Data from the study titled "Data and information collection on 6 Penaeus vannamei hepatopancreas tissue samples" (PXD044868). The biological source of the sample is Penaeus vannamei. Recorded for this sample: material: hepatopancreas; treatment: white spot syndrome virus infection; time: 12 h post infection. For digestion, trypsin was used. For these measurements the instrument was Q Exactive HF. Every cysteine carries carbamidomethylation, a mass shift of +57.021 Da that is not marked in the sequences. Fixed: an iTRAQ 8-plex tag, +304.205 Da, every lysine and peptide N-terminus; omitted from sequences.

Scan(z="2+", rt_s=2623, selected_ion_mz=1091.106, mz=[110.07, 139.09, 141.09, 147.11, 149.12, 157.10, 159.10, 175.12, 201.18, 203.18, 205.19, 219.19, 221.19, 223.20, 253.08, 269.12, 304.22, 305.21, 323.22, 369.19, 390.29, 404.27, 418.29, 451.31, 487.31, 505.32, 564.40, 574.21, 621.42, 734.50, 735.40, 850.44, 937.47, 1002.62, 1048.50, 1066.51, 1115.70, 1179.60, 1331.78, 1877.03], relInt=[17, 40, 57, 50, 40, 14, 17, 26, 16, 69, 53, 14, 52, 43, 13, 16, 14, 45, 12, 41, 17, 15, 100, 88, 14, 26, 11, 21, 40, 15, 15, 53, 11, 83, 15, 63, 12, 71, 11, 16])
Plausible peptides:
- LSTEDSELPGNLGLK	99%
Calculated monoisotopic mass: 2180.2150 Da
Matched intensity: 48%
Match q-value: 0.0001
Neutral mass: 2180.197 Da
Ions assigned: 451.31 (y1) | 564.40 (y2) | 621.42 (y3) | 734.50 (y4) | 1002.62 (y7) | 1115.70 (y8) | 1331.78 (y10) | 418.29 (b1) | 505.32 (b2) | 850.44 (b5) | 937.47 (b6) | 1066.51 (b7) | 1179.60 (b8) | 487.31 (b2-H2O) | 1048.50 (b7-H2O) | 390.29 (a1) | 269.12 (internal PGN)